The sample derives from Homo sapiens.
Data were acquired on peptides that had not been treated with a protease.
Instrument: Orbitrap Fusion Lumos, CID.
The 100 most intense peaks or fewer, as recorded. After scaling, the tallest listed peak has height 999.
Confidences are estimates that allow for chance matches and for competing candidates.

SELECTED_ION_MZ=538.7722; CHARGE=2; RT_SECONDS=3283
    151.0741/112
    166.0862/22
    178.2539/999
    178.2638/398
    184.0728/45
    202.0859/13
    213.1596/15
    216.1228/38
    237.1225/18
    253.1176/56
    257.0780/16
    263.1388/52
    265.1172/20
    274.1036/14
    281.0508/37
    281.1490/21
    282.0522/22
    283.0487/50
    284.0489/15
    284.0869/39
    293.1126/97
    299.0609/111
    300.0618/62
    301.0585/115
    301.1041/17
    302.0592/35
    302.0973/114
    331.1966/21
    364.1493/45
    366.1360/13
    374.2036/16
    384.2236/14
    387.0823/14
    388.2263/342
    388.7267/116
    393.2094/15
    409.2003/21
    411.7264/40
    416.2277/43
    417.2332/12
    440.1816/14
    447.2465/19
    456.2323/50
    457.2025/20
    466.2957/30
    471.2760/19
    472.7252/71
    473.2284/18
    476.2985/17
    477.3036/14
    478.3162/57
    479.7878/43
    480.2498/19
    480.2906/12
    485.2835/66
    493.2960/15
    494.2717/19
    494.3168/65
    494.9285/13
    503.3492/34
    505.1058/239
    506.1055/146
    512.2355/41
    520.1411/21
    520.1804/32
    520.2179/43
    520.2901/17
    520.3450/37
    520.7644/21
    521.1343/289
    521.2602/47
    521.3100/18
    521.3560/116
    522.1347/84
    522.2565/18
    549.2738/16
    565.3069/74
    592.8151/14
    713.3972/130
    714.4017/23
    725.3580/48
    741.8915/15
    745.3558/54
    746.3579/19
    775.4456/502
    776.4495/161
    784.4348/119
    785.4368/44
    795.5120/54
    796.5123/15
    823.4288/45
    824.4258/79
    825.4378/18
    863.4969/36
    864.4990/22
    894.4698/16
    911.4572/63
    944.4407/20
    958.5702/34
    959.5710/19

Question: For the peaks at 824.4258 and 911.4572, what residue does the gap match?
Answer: Measured gap 87.0314 versus residue mass 87.0320: a match to serine (S).

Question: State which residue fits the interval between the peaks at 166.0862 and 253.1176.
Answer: The difference is 87.0314, which corresponds to serine (S), residue mass 87.0320.

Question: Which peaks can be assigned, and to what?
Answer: 166.09 y1, 253.12 y2, 565.31 y5, 775.45 y7, 388.23 y7(2+), 302.10 b3, 512.24 b5, 725.36 b7, 824.43 b8, 911.46 b9, 456.23 b9(2+), 284.09 b3-H2O, 274.10 a3, 388.73 y7(2+) 13C, 776.45 y7 13C

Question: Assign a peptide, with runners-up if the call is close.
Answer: DGEPLGRVSF
Certainty: 0.99